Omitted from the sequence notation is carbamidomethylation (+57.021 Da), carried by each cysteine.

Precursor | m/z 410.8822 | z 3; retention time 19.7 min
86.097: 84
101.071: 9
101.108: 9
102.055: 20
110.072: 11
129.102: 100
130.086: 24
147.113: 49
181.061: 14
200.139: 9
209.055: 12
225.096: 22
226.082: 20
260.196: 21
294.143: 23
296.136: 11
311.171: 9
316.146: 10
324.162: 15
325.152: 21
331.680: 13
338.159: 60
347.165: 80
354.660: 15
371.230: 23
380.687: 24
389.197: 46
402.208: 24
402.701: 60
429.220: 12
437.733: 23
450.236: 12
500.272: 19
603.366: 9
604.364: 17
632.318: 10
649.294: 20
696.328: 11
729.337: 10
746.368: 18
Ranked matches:
1. ENIKNDQELK (prob. 99%)
Formula: C51H87N15O20 | Calculated mass: 1229.6252 Da | Error: -0.3 ppm | Intensity explained: 46% | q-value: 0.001 | Protein match: Arginase (BATR1942_18215, A0ABM5M2T5) | Location: 55-64 | Measured neutral mass: 1229.625 Da
Labelled peaks:
147.113,y1
260.196,y2
632.318,y5
746.368,y6
437.733,y7++
129.102,y1-H2O
130.086,y1-NH3
371.230,y3-H2O
500.272,y4-NH3
729.337,y6-NH3
429.220,y7-NH3++
226.082,b2-H2O
696.328,b6-H2O
102.055,a1
86.097,imm. L/I
101.071,imm. Q
101.108,imm. K

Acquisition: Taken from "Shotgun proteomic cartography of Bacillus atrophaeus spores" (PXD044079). The sample was obtained from Bacillus atrophaeus ATCC 9372. Recorded for this sample: strain: ATCC 9372; material: spores; extract: SDS-PAGE single band, trypsin digest. The peptides result from digestion with trypsin. What were the spectra measured on? Q Exactive HF.